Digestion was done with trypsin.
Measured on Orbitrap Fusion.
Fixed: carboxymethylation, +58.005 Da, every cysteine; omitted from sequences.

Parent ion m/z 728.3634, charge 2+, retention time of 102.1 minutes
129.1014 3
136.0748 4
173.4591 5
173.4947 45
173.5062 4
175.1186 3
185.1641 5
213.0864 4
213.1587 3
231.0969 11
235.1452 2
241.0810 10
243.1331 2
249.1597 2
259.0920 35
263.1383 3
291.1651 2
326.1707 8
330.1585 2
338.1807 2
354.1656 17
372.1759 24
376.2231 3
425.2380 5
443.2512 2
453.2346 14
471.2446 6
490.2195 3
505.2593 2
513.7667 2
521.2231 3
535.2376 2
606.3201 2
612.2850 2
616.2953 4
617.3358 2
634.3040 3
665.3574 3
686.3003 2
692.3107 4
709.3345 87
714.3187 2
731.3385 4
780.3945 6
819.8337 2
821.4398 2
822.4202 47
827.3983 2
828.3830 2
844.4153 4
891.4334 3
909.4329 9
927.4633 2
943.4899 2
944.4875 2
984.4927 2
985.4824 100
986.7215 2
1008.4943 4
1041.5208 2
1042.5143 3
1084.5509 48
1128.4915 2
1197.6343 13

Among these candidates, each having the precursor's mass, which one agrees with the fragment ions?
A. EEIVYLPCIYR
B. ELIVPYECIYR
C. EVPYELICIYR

A = EEIVYLPCIYR. Matched b and y ions per candidate: 12 for A, 4 for B and 4 for C.

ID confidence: 0.99
Fragment matches: imm Y (136.0748); y1 (175.1186); int(IV-CO) (185.1641); int(IV) (213.1587); a2 (231.0969); int(VY-CO) (235.1452); b2-H2O (241.0810); int(EI) (243.1331); b2 (259.0920); int(VY) (263.1383); y2 (338.1807); b3-H2O (354.1656); b3 (372.1759); int(IVY) (376.2231); a4 (443.2512); b4-H2O (453.2346); b4 (471.2446); y4 (612.2850); b5-H2O (616.2953); b5 (634.3040); y5-NH3 (692.3107); y5 (709.3345); y6 (822.4202); y7 (985.4824); y8 (1084.5509); y9 (1197.6343)